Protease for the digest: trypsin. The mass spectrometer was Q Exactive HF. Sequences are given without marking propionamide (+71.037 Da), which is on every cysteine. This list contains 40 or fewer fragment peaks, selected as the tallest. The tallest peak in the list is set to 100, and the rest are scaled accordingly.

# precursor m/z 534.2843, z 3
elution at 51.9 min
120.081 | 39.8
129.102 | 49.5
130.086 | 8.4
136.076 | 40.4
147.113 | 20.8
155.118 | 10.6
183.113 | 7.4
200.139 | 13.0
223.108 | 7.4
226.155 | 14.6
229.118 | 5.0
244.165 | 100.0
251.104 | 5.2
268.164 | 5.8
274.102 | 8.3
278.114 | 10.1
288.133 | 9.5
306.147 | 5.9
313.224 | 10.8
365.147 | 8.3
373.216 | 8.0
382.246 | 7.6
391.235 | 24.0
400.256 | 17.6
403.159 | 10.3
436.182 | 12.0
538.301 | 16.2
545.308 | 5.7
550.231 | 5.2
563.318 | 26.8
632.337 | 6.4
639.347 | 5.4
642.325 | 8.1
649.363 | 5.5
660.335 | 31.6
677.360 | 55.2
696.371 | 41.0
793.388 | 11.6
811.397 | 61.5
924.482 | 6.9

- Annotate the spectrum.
  244.165: y(2)
811.397: y(7)
677.360: b(6)
129.102: y(1)-H2O
696.371: y(6)
136.076: Y immonium
120.081: F immonium
660.335: b(6)-NH3
563.318: b(5)
391.235: y(3)
147.113: y(1)
400.256: b(4)
538.301: y(4)
226.155: y(2)-H2O
436.182: int ASYN
793.388: y(7)-H2O
313.224: b(3)
278.114: int YN
288.133: int GTF-H2O
130.086: y(1)-NH3
365.147: int SYN
274.102: int DGT
382.246: b(4)-H2O
223.108: int SY-CO
924.482: y(8)
306.147: int GTF
545.308: b(5)-H2O
649.363: a(6)
639.347: y(5)
251.104: int SY
229.118: int ID

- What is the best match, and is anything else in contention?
  KIASYNIDGTFFPK, firm, 98%

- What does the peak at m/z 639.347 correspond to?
  m/z 639.347 = y(5); the last 5 residues (TFFPK), charge 1+.

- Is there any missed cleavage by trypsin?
  n = 1; after K1.

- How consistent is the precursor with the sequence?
  Using the theoretical m/z of 534.2838, one obtains an error of +0.9 ppm.